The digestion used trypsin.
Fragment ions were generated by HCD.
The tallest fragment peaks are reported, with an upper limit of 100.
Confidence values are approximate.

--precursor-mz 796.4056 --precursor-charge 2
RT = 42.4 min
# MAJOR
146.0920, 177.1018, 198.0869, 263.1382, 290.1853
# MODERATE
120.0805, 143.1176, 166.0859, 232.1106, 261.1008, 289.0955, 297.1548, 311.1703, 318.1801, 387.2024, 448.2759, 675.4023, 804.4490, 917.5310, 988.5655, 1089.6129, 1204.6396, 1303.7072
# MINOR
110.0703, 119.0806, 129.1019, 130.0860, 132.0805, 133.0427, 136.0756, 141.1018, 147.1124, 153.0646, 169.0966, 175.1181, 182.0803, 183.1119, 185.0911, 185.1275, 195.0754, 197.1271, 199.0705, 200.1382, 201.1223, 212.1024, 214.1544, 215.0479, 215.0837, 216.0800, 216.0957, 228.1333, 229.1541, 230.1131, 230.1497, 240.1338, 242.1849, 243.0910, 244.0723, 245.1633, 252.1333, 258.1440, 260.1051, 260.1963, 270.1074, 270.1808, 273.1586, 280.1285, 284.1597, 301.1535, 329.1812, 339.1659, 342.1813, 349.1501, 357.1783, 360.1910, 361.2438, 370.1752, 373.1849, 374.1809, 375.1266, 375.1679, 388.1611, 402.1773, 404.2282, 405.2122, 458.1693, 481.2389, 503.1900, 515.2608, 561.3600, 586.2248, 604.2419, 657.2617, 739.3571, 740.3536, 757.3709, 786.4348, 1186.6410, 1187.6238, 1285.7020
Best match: [Carbamidomethyl]-AC[Carbamidomethyl]VDTALENLSTLK (confidence 0.85)
PTMs: carbamidomethylation on the N-terminus and carbamidomethylation on C2 | Monoisotopic mass: 1590.7923 Da | Neutral mass: 1590.797 Da
Peak assignments: 289.10 b2+ | 1204.64 y11+ | 917.53 y8+ | 261.10 a2+ | 448.28 y4+ | 675.40 y6+ | 1089.61 y10+ | 804.45 y7+ | 988.57 y9+ | 1303.71 y12+ | 129.10 y1-H2O+ | 147.11 y1+ | 361.24 y3+ | 133.04 imm. C(cam) | 561.36 y5+ | 130.09 y1-NH3+ | 503.19 b4+ | 388.16 b3+ | 260.20 y2+ | 586.22 b5-H2O+ | 242.18 y2-H2O+ | 357.18 int(LEN) | 1187.62 y11-NH3+ | 657.26 b6-H2O+ | 339.17 int(LEN-H2O) | 786.43 y7-H2O+ | 1285.70 y12-H2O+ | 604.24 b5+